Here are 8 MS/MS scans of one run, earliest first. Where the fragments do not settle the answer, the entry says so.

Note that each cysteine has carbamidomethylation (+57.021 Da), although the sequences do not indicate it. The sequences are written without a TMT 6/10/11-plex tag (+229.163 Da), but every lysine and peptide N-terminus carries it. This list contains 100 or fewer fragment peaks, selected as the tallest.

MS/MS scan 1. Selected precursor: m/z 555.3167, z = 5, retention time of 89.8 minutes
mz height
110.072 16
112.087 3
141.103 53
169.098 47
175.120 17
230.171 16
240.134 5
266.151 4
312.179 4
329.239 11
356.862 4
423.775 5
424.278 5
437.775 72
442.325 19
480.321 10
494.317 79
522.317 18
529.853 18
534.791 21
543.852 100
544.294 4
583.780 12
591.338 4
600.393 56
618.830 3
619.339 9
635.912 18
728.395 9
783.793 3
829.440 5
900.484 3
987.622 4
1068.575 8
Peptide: AKSELVLAPAPAPAATHS[Phospho]PLHR (0.99)
Assigned peaks: 110.072 (H immonium) | 112.087 (R-NH3 immonium) | 141.103 (int(AP-CO)) | 169.098 (int(AP)) | 175.120 (y1+) | 230.171 (whole tag) | 240.134 (int(APA)) | 266.151 (int(PAP)) | 312.179 (y2+) | 437.775 (b4++) | 494.317 (b5++) | 522.317 (y4+) | 534.791 (y10-H3PO4++) | 543.852 (b6++) | 583.780 (y10++) | 591.338 (y5-H3PO4+) | 600.393 (b7++) | 618.830 (y12-H3PO4++) | 635.912 (b8++) | 728.395 (y6-H3PO4+) | 829.440 (y7-H3PO4+) | 900.484 (y8-H3PO4+) | 987.622 (b5+) | 1068.575 (y10-H3PO4+)

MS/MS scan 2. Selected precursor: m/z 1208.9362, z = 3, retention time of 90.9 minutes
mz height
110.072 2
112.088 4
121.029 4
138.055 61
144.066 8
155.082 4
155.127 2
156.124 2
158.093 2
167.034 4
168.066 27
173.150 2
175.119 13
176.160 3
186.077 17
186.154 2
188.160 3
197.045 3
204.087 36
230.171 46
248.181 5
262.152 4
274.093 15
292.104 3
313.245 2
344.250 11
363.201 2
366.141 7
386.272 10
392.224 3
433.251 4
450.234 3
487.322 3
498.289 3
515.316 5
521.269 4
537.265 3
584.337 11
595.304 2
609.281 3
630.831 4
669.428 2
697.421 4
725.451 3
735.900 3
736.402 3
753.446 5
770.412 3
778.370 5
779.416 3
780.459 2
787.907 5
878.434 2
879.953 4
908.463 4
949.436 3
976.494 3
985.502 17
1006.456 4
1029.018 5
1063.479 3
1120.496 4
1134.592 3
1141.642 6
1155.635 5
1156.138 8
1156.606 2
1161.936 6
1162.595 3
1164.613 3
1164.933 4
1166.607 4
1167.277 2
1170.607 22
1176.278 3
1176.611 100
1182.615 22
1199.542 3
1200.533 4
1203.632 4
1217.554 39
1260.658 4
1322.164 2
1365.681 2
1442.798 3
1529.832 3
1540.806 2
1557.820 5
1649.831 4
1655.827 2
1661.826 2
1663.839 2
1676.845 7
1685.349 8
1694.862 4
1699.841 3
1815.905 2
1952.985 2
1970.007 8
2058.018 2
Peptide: RES[Phospho]LTSFGNGPLSPGGPSKPGGGGGGPGSSSTSR (0.90); alternatively RESLT[Phospho]SFGNGPLSPGGPSKPGGGGGGPGSSSTSR (0.05)
Same sequence; the site is what is uncertain.
Assigned peaks (best match): 112.088 (R-NH3 immonium) | 158.093 (y1-NH3+) | 175.119 (y1+) | 230.171 (whole tag) | 262.152 (y2+) | 363.201 (y3+) | 386.272 (b1+) | 450.234 (y4+) | 487.322 (a2+) | 498.289 (b2-NH3+) | 515.316 (b2+) | 537.265 (y5+) | 584.337 (b3-H3PO4+) | 609.281 (y15++) | 630.831 (b10-H3PO4++) | 697.421 (b4-H3PO4+) | 735.900 (b12-H3PO4++) | 736.402 (b12-H3PO4++ isotope) | 753.446 (int(PGGPSK)) | 778.370 (y8+) | 779.416 (b13-H3PO4++) | 787.907 (y16++) | 878.434 (b5-H2O+) | 879.953 (y18++) | 908.463 (y19++) | 949.436 (y11+) | 976.494 (y21-H2O++) | 985.502 (y21++) | 1006.456 (y12+) | 1029.018 (y22++) | 1063.479 (y13+) | 1120.496 (y14+) | 1155.635 (b19-H3PO4++) | 1156.138 (b19-H3PO4++ isotope) | 1162.595 (y25++) | 1176.278 (p-H3PO4+++) | 1199.542 (y15-H2O+) | 1200.533 (y15-NH3+) | 1203.632 (b9-H3PO4+) | 1217.554 (y15+) | 1260.658 (b10-H3PO4+) | 1557.820 (b13-H3PO4+) | 1676.845 (b33-H3PO4++) | 1815.905 (y19+) | 1970.007 (y21+)

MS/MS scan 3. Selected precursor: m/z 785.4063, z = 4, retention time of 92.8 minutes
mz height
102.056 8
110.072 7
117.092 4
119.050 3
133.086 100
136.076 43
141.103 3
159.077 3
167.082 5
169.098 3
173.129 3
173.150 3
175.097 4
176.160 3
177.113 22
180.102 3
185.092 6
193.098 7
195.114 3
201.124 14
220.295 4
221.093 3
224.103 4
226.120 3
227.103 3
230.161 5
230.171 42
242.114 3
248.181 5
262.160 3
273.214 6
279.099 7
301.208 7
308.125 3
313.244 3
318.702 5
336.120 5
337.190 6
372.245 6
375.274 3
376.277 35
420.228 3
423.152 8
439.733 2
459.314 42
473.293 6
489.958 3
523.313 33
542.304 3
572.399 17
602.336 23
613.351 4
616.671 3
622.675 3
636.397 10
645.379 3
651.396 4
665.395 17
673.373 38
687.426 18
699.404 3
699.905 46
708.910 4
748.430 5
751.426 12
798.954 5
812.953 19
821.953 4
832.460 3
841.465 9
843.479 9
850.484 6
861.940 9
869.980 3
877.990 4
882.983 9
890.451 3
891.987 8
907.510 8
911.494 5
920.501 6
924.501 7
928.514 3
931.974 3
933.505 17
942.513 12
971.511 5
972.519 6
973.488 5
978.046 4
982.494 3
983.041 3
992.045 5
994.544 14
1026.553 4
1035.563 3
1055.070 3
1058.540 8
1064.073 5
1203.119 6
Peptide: AATEALGEKS[Phospho]PEGTTVSGYDIM[Oxidation]K (0.99)
Assigned peaks: 102.056 (E immonium) | 136.076 (Y immonium) | 159.077 (int(GT)) | 173.129 (int(TV-CO)) | 193.098 (int(GY-CO)) | 201.124 (int(TV)) | 221.093 (int(GY)) | 227.103 (int(PE)) | 230.161 (y2-CH4SO++) | 230.171 (whole tag) | 262.160 (y2++) | 273.214 (a1+) | 279.099 (int(YD)) | 301.208 (b1+) | 308.125 (int(SGY)) | 318.702 (y3++) | 336.120 (int(GYD)) | 372.245 (b2+) | 376.277 (y1+) | 423.152 (int(SGYD)) | 459.314 (y2-CH4SO+) | 473.293 (b3+) | 523.313 (y2+) | 572.399 (y3-CH4SO+) | 602.336 (b4+) | 636.397 (y3+) | 645.379 (a5+) | 665.395 (b9++) | 673.373 (b5+) | 687.426 (y4-CH4SO+) | 699.905 (b10-H3PO4++) | 748.430 (b11-H3PO4++) | 751.426 (y4+) | 812.953 (b12-H3PO4++) | 841.465 (b13-H3PO4++) | 843.479 (b7+) | 850.484 (y5-CH4SO+) | 861.940 (b12++) | 890.451 (b13++) | 891.987 (b14-H3PO4++) | 907.510 (y6-CH4SO+) | 931.974 (b14-H2O++) | 942.513 (b15-H3PO4++) | 971.511 (y6+) | 972.519 (b8+) | 982.494 (b15-H2O++) | 992.045 (b16-H3PO4++) | 994.544 (y7-CH4SO+) | 1035.563 (b17-H3PO4++) | 1058.540 (y7+) | 1064.073 (b18-H3PO4++) | 1203.119 (b20-H3PO4++)

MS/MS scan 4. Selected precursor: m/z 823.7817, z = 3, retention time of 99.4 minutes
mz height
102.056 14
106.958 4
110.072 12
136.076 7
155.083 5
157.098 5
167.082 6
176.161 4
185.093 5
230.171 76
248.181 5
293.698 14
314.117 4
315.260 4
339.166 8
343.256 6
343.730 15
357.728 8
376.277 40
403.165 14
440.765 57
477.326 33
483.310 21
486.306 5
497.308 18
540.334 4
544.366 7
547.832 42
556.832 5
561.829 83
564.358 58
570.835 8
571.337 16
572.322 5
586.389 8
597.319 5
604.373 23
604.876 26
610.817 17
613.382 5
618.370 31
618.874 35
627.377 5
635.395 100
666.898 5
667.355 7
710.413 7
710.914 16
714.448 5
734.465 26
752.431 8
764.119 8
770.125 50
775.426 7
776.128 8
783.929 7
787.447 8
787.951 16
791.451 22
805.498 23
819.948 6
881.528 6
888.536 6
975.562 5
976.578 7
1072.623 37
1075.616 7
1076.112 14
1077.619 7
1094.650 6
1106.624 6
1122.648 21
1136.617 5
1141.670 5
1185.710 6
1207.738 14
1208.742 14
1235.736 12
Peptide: LSRQPS[Phospho]IELPSM[Oxidation]AVASTK (0.99)
Assigned peaks: 102.056 (E immonium) | 157.098 (int(PS-CO)) | 167.082 (int(PS-H2O)) | 185.093 (int(PS)) | 230.171 (whole tag) | 293.698 (b3++) | 315.260 (a1+) | 343.256 (b1+) | 357.728 (b4++) | 376.277 (y1+) | 403.165 (int(PSM[Oxidation]A)) | 440.765 (b6-H3PO4++) | 477.326 (y2+) | 497.308 (b7-H3PO4++) | 561.829 (b8-H3PO4++) | 564.358 (y3+) | 586.389 (b3+) | 610.817 (b8++) | 618.370 (y4-NH3+) | 635.395 (y4+) | 666.898 (b10-H3PO4++) | 667.355 (b9++) | 710.413 (b11-H3PO4++) | 714.448 (b4+) | 734.465 (y5+) | 783.929 (b12-H3PO4++) | 805.498 (y6+) | 888.536 (y7-CH4SO+) | 1072.623 (y9-CH4SO+) | 1122.648 (b8-H3PO4+) | 1136.617 (y9+) | 1185.710 (y10-CH4SO+) | 1235.736 (b9-H3PO4+)

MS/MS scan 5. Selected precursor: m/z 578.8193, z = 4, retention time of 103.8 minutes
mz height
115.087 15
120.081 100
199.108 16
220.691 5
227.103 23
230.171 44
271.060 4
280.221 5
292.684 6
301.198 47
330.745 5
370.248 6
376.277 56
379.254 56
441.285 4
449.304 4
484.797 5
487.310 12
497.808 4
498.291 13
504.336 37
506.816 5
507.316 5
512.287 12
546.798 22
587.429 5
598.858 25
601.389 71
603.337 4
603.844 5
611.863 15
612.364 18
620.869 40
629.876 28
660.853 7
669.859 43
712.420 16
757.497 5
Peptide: KTS[Phospho]PASLDFPEPQK (0.90); alternatively KT[Phospho]SPASLDFPEPQK (0.10)
Same sequence; the site is what is uncertain.
Assigned peaks (best match): 120.081 (F immonium) | 199.108 (int(PE-CO)) | 227.103 (int(PE)) | 230.171 (whole tag) | 292.684 (y3-NH3++) | 301.198 (y3++) | 376.277 (y1+) | 379.254 (b3-H3PO4++) | 487.310 (y2-NH3+) | 504.336 (y2+) | 506.816 (b6-H3PO4++) | 507.316 (b6-H3PO4++ isotope) | 512.287 (b5++) | 546.798 (b6-H2O++) | 587.429 (b1+) | 601.389 (y3+) | 603.337 (b7-H2O++) | 603.844 (b7-H2O++ isotope) | 620.869 (b8-H3PO4++) | 660.853 (b8-H2O++) | 669.859 (b8++) | 712.420 (y4-H2O+) | 757.497 (b3-H3PO4+)

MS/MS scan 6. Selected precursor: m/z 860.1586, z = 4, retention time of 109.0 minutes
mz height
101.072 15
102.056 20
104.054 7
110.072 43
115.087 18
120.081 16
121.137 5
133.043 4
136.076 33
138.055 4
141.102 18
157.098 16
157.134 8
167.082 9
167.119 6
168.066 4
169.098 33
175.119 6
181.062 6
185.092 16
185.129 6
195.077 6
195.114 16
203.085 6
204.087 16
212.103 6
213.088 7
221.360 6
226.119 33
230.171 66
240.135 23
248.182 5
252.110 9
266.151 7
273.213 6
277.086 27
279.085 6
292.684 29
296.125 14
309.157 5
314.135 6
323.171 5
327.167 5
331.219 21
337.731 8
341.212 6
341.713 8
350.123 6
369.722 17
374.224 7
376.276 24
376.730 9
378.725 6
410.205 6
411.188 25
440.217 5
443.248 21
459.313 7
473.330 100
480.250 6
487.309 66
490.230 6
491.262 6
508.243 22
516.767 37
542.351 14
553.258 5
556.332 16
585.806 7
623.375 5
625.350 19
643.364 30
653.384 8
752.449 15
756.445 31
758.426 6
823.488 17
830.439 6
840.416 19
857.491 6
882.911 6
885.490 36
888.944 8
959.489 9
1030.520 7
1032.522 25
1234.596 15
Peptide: TPQSLEM[Oxidation]MAIESPPPSEPAAAECQS[Phospho]PK (0.99)
Assigned peaks: 101.072 (Q immonium) | 102.056 (E immonium) | 104.054 (M immonium) | 133.043 (C(cam) immonium) | 230.171 (whole tag) | 240.135 (int(PAA)) | 296.125 (int(ESP-H2O)) | 314.135 (int(ESP)) | 331.219 (b1+) | 350.123 (int(M[Oxidation]MA)) | 376.276 (y1+) | 411.188 (int(ESPP)) | 440.217 (int(PAAAE)) | 473.330 (y2+) | 480.250 (y6-H3PO4++) | 508.243 (int(PPPSE)) | 542.351 (y3-H3PO4+) | 556.332 (b3+) | 625.350 (b4-H2O+) | 643.364 (b4+) | 756.445 (b5+) | 830.439 (y5-H3PO4+) | 840.416 (y14-H3PO4++) | 857.491 (a6+) | 885.490 (b6+) | 888.944 (y15-H3PO4++) | 959.489 (y6-H3PO4+) | 1030.520 (y7-H3PO4+) | 1032.522 (b7+) | 1234.596 (b9+)

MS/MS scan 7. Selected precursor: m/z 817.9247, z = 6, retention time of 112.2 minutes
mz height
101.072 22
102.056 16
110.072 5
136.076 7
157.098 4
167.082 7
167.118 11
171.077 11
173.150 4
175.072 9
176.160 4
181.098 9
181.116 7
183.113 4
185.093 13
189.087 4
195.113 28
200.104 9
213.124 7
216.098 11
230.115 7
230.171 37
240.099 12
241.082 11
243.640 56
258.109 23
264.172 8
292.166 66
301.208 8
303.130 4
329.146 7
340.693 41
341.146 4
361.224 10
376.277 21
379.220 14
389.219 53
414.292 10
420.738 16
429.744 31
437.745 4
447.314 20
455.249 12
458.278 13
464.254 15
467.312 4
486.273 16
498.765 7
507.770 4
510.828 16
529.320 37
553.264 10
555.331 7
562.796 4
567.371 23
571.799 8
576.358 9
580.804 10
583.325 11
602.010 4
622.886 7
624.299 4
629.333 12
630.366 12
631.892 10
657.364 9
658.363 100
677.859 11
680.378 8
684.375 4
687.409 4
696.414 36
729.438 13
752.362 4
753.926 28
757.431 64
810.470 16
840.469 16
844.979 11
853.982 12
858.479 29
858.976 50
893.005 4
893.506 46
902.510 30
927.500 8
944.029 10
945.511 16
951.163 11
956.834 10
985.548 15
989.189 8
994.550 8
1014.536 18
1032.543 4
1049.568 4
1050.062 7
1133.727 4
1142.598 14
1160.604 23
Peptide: ALDEVTSSQPPPPPPPPPPTQEAQETT[Phospho]PSLDEELSKEAK (0.55); alternatively ALDEVTSSQPPPPPPPPPPTQEAQETTPS[Phospho]LDEELSKEAK (0.40)
Same sequence; the site is what is uncertain.
Assigned peaks (best match): 101.072 (Q immonium) | 102.056 (E immonium) | 157.098 (int(PS-CO)) | 167.082 (int(PS-H2O)) | 167.118 (int(PP-CO)) | 171.077 (int(TS-H2O)) | 175.072 (int(SS)) | 185.093 (int(PS)) | 189.087 (int(TS)) | 195.113 (int(PP)) | 200.104 (int(AQ)) | 216.098 (int(SQ)) | 230.115 (int(TQ)) | 230.171 (whole tag) | 240.099 (int(QE-H2O)) | 258.109 (int(QE)) | 292.166 (int(PPP)) | 301.208 (b1+) | 303.130 (int(SSQ)) | 329.146 (int(QEA)) | 376.277 (y1+) | 389.219 (int(PPPP)) | 414.292 (b2+) | 447.314 (y2+) | 467.312 (y4++) | 486.273 (int(PPPPP)) | 510.828 (y5++) | 529.320 (b3+) | 553.264 (int(PPTQE)) | 567.371 (y6++) | 576.358 (y3+) | 583.325 (int(PPPPPP)) | 602.010 (y12+++) | 622.886 (y7-H2O++) | 624.299 (int(PPTQEA)) | 630.366 (a4+) | 631.892 (y7++) | 658.363 (b4+) | 687.409 (y8-H2O++) | 696.414 (y8++) | 729.438 (a5+) | 753.926 (y9++) | 757.431 (b5+) | 810.470 (y10++) | 840.469 (b6-H2O+) | 844.979 (y11-H2O++) | 853.982 (y11++) | 858.479 (b6+) | 893.506 (y12-H2O++) | 902.510 (y12++) | 927.500 (b7-H2O+) | 944.029 (y13-H3PO4++) | 945.511 (b7+) | 994.550 (y14-H3PO4++) | 1014.536 (b8-H2O+) | 1032.543 (b8+) | 1133.727 (y6+) | 1142.598 (b9-H2O+) | 1160.604 (b9+)

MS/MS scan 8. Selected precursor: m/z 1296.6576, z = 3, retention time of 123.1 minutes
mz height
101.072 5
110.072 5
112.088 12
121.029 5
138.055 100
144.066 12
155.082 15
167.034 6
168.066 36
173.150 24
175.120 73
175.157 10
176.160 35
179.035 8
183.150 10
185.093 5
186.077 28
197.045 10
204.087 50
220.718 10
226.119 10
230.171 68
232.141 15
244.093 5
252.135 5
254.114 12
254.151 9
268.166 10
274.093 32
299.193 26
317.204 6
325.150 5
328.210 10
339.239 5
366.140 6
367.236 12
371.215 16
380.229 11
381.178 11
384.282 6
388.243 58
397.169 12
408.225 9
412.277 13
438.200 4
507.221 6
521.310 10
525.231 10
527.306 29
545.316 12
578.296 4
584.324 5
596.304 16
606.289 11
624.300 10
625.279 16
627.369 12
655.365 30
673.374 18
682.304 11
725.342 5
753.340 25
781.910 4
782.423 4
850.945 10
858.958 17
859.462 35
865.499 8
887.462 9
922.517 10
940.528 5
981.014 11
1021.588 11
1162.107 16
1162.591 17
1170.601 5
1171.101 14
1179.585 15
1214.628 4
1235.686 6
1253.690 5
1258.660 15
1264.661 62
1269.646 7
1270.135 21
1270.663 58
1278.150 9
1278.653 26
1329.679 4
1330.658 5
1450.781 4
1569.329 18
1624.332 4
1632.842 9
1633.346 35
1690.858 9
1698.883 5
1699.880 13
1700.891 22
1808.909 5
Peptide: S[Phospho]LDGAPIGVVDQSPPGEGSVPGPGVISYTTIQDGRR (0.90)
Assigned peaks: 101.072 (Q immonium) | 112.088 (R-NH3 immonium) | 175.120 (y1+) | 226.119 (int(GAP)) | 230.171 (whole tag) | 244.093 (int(DGA)) | 252.135 (y4++) | 254.151 (int(VPG)) | 268.166 (int(PIG)) | 367.236 (int(PIGV)) | 371.215 (y3-NH3+) | 381.178 (int(PPGE)) | 388.243 (y3+) | 397.169 (b1+) | 408.225 (int(PGPGV)) | 412.277 (b2-H3PO4+) | 438.200 (int(PPGEG)) | 521.310 (int(PGPGVI)) | 525.231 (int(PPGEGS)) | 527.306 (b3-H3PO4+) | 584.324 (b4-H3PO4+) | 625.279 (b3+) | 655.365 (b5-H3PO4+) | 682.304 (b4+) | 725.342 (a5+) | 753.340 (b5+) | 781.910 (y14++) | 858.958 (y16++) | 865.499 (b7-H3PO4+) | 922.517 (b8-H3PO4+) | 1021.588 (b9-H3PO4+) | 1170.601 (y23++) | 1171.101 (y23++ isotope) | 1179.585 (y10-NH3+) | 1235.686 (b11-H3PO4+) | 1269.646 (y25-NH3++) | 1278.150 (y25++) | 1450.781 (b13-H3PO4+) | 1698.883 (y16-H2O+) | 1699.880 (y16-NH3+) | 1700.891 (y16-NH3+ isotope)

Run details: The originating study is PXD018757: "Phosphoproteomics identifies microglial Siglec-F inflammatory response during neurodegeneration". The sample is from Mus musculus. Experimental condition: method: TMT labelled, phosphopeptide enrichment, LC-MS/MS. Enzyme: trypsin. Spectra were acquired by HCD fragmentation.